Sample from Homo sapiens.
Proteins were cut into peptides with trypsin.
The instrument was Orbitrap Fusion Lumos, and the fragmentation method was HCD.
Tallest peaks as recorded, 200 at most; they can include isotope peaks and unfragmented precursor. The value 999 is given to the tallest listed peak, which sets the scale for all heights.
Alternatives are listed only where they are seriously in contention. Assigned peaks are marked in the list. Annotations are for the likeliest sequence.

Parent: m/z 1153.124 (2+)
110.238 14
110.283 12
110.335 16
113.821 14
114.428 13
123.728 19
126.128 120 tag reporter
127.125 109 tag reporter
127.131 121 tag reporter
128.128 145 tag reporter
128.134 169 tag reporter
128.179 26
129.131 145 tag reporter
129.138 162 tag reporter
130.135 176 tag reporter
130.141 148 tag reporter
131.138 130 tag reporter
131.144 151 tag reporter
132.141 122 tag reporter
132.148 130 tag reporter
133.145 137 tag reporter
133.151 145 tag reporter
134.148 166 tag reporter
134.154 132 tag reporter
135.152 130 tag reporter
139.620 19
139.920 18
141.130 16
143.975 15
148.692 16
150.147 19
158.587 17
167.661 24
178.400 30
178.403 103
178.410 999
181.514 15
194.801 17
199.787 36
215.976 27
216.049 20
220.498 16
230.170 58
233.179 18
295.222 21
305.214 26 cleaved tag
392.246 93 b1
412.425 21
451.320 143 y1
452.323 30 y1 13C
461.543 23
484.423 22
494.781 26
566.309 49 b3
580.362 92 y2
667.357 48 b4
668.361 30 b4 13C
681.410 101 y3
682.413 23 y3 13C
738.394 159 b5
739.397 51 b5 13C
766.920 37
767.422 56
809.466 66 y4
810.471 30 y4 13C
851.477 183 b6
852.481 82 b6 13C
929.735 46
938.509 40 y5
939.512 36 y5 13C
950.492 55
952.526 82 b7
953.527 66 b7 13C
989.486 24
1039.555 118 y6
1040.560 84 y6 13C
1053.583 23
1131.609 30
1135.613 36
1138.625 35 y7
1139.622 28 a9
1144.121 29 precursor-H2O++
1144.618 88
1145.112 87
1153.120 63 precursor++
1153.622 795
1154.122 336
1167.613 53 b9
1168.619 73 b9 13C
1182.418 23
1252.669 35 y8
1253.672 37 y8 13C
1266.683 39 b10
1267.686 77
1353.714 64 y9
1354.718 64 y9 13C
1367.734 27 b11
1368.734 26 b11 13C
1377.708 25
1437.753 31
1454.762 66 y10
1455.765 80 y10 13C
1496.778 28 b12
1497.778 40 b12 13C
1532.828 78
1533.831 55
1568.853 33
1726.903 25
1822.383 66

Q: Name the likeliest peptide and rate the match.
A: [+304.2071]-SSSTALTTNVTEQTEK[+304.2071] [0.99]